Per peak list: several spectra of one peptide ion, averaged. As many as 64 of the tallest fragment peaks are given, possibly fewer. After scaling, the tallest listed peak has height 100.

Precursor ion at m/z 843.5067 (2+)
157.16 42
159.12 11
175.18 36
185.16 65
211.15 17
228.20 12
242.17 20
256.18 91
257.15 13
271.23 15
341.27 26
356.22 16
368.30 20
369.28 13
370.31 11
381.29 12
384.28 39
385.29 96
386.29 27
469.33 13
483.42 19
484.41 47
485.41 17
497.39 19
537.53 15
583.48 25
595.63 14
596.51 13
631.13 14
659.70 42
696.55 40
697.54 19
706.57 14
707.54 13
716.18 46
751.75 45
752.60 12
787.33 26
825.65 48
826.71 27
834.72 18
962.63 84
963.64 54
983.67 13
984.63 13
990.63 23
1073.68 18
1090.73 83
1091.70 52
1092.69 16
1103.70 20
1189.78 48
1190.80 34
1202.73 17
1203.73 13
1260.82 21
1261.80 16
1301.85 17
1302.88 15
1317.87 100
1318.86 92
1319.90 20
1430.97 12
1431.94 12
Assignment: IAAIGAVQHELVVPLR 99%
Chemical formula: C77H132N22O20
Backbone bonds with an ion: 14 of 15
Fragment annotation:
157.16 42 a2
159.12 11 none
175.18 36 y1
185.16 65 b2
211.15 17 none
228.20 12 a3
242.17 20 none
256.18 91 b3
257.15 13 none
271.23 15 y2-NH3
341.27 26 a4
356.22 16 none
368.30 20 y3-NH3
369.28 13 b4
370.31 11 none
381.29 12 none
384.28 39 none
385.29 96 y3
386.29 27 y3 isotope
469.33 13 a6
483.42 19 none
484.41 47 y4
485.41 17 y4 isotope
497.39 19 b6
537.53 15 none
583.48 25 y5
595.63 14 y10++
596.51 13 none
631.13 14 y11++
659.70 42 y12++
696.55 40 y6
697.54 19 y6 isotope
706.57 14 b8-H2O
707.54 13 none
716.18 46 y13++
751.75 45 y14++
752.60 12 none
787.33 26 y15++
825.65 48 y7
826.71 27 y7 isotope
834.72 18 parent-H2O++
962.63 84 y8
963.64 54 y8 isotope
983.67 13 none
984.63 13 none
990.63 23 b10
1073.68 18 y9-NH3
1090.73 83 y9
1091.70 52 y9 isotope
1092.69 16 none
1103.70 20 b11
1189.78 48 y10
1190.80 34 y10 isotope
1202.73 17 b12
1203.73 13 b12 isotope
1260.82 21 y11
1261.80 16 y11 isotope
1301.85 17 b13
1302.88 15 b13 isotope
1317.87 100 y12
1318.86 92 y12 isotope
1319.90 20 none
1430.97 12 y13
1431.94 12 y13 isotope

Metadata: The sample material stems from Zea mays. Peptides were fragmented with HCD. The fragment scans are low resolution (about ±0.5 m/z).